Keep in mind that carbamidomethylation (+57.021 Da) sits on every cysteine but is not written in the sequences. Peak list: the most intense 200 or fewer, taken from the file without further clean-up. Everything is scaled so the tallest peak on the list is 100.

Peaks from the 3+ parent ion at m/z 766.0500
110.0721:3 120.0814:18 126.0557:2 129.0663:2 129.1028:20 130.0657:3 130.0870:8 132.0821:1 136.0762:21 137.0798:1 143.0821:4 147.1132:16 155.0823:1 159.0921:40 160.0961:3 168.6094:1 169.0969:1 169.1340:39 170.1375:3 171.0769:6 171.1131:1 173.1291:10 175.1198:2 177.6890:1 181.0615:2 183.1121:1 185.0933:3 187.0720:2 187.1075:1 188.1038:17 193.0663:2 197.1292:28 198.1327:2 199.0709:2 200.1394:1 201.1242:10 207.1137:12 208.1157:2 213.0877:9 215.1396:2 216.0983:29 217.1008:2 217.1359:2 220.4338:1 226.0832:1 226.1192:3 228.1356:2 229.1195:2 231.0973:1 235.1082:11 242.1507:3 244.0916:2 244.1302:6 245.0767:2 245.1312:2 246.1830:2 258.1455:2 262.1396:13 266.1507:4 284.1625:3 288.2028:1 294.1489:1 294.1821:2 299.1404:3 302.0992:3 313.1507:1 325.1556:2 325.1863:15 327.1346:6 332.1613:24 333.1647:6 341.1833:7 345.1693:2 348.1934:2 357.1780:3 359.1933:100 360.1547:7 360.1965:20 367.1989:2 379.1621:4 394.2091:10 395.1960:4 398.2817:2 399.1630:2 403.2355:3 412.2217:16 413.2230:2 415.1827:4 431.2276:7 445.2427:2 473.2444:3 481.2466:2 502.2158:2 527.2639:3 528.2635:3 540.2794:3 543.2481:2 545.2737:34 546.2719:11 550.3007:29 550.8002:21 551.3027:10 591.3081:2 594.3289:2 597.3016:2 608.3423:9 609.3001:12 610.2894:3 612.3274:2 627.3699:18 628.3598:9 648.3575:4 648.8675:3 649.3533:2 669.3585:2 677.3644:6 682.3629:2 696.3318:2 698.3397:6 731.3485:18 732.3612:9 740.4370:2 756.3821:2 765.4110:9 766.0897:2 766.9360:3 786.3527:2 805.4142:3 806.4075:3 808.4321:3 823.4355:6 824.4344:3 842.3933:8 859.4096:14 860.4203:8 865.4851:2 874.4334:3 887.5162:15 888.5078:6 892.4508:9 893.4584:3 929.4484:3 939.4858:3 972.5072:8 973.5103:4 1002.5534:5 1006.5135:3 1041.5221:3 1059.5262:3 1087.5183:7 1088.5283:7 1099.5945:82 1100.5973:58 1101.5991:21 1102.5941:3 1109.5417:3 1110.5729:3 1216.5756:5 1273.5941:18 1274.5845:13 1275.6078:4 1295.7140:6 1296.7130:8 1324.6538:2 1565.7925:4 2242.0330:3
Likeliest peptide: NTPVQSPVSLGEDLQWWPDK
Assignment confidence: high
Modified residues: none; Monoisotopic mass: 2295.1172 Da; Matched intensity: 53%; Cleavages seen: 15 of 19; Protein: E3 ubiquitin-protein ligase UBR5 (UBR5, O95071); Protein positions: 347-366; Precursor neutral mass: 2295.128 Da; Order taken from the database: N1-T2, S6-V8, S9-L10
Fragment assignments:
359.1933  y3+
159.0921  imm. W
169.1340  internal PV-CO
545.2737  y4+
216.0983  b2+
197.1292  internal PV
360.1965  y3+ isotope
129.1028  y1-H2O+
1273.5941  y10+
731.3485  y5+
188.1038  a2+
147.1132  y1+
412.2217  b4+
325.1863  internal PVQ
859.4096  y6+
262.1396  y2+
609.3001  b6-H2O+
546.2719  y4+ isotope
394.2091  b4-H2O+
173.1291  internal SL-CO
201.1242  internal SL
213.0877  internal PD
892.4508  b9-H2O+
608.3423  internal PVQSPV
842.3933  y6-NH3+
130.0870  y1-NH3+
860.4203  y6+ isotope
972.5072  y7+
1088.5283  y8+ isotope
341.1833  y3-H2O+
1087.5183  y8+
244.1302  y2-H2O+
823.4355  b8+
1216.5756  y9+
973.5103  y7+ isotope
266.1507  internal SPV-H2O
1565.7925  b15+
415.1827  internal LGED
395.1960  b4-NH3+
185.0933  internal SP
527.2639  y4-H2O+
610.2894  b6-NH3+
302.0992  internal GED
824.4344  b8+ isotope
1006.5135  b10-NH3+
357.1780  y5-H2O++
805.4142  b8-H2O+
893.4584  b9-H2O+ isotope
170.1375  internal PV-CO isotope
160.0961  imm. W isotope
806.4075  b8-NH3+
242.1507  internal LQ
284.1625  internal SPV
540.2794  b5+
199.0709  b2-NH3+
1324.6538  b13+
413.2230  b4+ isotope
217.1008  b2+ isotope
187.0720  internal GE
258.1455  internal SLG
229.1195  internal DL
245.1312  y2-H2O+ isotope
198.1327  internal PV isotope
228.1356  internal VQ
245.0767  internal ED
171.1131  internal LG
313.1507  b3+
169.0969  internal VS-H2O
187.1075  internal VS
200.1394  internal VQ-CO
183.1121  internal SL-H2O

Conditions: The sample comes from Homo sapiens. Proteins were cut into peptides with trypsin. The experiment used HCD for fragmentation.